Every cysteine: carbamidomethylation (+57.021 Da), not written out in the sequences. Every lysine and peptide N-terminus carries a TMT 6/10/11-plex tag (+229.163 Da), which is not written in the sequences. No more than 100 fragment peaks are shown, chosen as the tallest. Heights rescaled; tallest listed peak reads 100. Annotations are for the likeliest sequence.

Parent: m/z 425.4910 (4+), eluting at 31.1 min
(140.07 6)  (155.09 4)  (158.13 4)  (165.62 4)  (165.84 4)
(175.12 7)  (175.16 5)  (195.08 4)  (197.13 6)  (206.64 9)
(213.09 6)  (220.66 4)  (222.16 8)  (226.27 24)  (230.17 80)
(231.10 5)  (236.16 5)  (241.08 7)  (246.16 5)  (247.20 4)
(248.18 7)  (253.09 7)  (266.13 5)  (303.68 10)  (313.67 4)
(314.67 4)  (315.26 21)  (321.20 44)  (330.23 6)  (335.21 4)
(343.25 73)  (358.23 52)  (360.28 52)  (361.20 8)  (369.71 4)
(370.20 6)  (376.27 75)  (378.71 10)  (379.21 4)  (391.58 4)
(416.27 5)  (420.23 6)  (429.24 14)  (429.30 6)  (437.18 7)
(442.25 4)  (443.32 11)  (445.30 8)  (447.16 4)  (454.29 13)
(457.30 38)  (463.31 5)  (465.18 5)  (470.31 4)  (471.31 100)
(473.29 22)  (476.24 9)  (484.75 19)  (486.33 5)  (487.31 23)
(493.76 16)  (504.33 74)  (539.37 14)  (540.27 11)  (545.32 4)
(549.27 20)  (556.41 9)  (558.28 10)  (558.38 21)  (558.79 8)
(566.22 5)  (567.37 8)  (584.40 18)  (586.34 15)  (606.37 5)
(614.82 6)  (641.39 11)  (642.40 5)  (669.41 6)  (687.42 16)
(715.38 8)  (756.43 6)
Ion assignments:
y1 +K: 376.27
y2 +Q: 504.33
y3 +H: 641.39
y3^2: 321.20
y4^2 +D: 378.71
y5^2 +T: 429.24
y6^2 +E: 493.76
y7^2 +E: 558.28
y8^2 +L: 614.82
b1 +L: 343.25
b2 +Q: 471.31
b3 +L: 584.40
y2-17: 487.31
y4-18^2: 369.71
y4-17^2: 370.20
y5-18^2: 420.23
y6-18^2: 484.75
y7-18^2: 549.27
b2-17: 454.29
b3-17: 567.37
a1: 315.26
a2: 443.32
a3: 556.41
internal ET-18: 213.09
internal ET: 231.10
internal DH: 253.09
internal HQ: 266.13
cleaved tag: 230.17
Assignment: LQLEETDHQK
Estimated probability: 0.99
PTMs: only the fixed ones; Elemental formula: C68[13C]8H125N17[15N]2O24; Calculated mass: 1697.9354 Da; Error: -0.3 ppm; Explained intensity: 58%; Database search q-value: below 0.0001; Taxon: Homo sapiens; Residues the ladder does not order: none

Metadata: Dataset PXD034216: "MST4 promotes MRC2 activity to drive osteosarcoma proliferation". The origin of the sample is Homo sapiens. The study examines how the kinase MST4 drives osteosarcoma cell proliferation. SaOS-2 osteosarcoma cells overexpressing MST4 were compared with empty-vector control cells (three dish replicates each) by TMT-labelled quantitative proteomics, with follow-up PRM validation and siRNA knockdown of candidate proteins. Recorded for this sample: strain: SaOS-2; material: osteosarcoma cells; tmt mix: MST4 overexpression and empty vector control, three replicates each. The peptides result from digestion with trypsin. How were the spectra acquired? On Orbitrap Fusion, using HCD.